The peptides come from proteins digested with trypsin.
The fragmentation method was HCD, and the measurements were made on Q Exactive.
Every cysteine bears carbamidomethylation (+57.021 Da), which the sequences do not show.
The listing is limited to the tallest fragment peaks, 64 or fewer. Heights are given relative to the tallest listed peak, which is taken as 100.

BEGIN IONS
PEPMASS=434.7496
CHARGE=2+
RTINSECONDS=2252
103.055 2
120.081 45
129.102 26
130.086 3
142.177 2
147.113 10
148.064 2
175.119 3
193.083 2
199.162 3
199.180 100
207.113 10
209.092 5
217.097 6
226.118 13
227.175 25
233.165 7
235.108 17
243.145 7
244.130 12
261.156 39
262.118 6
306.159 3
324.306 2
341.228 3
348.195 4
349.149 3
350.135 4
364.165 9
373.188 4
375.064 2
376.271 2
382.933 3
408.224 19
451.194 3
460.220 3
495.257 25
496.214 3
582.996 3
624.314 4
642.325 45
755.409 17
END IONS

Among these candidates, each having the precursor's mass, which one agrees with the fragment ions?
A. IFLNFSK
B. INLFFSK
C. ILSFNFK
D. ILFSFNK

D = ILFSFNK. How many b and y ions match? 4 for A, 2 for B, 5 for C and 7 for D.

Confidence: 99%
Ion assignments:
  120.081 imm F
  129.102 y1-H2O
  130.086 y1-NH3
  147.113 y1
  199.180 a2
  207.113 int(FS-CO)
  217.097 int(FS-H2O)
  227.175 b2
  235.108 int(FS)
  243.145 y2-H2O
  244.130 y2-NH3
  261.156 y2
  262.118 int(FN)
  348.195 int(LFS)
  349.149 int(SFN)
  408.224 y3
  495.257 y4
  624.314 y5-H2O
  642.325 y5
  755.409 y6